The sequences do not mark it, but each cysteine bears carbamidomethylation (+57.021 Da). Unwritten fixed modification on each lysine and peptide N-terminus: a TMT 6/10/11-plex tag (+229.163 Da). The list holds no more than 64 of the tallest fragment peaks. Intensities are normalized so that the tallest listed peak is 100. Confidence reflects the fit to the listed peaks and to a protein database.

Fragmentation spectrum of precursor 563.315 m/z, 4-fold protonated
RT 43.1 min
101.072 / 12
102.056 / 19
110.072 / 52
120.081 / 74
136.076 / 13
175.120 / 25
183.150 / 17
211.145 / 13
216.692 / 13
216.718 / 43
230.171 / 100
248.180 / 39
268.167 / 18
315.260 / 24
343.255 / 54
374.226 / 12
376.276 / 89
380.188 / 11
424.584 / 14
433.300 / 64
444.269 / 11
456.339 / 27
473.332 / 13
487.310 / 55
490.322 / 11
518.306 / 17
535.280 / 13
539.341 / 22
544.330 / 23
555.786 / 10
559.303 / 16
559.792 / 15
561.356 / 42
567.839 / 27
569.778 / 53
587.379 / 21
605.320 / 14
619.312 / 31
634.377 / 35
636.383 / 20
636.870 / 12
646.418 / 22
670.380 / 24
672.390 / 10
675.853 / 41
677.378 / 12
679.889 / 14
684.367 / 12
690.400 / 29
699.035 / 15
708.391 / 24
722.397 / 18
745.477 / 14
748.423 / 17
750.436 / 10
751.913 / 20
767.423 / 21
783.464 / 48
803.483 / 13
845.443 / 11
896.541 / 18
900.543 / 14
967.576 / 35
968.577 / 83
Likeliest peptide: no reliable match
Precursor neutral mass: 2249.231 Da

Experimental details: Organism of origin: Rattus norvegicus. Conditions of this sample: material: adenohypophysis; multiplexed conditions: negative control and GnRH (gonadorelin) treated. Enzyme: trypsin. MS/MS on Q Exactive HF, fragmentation by HCD.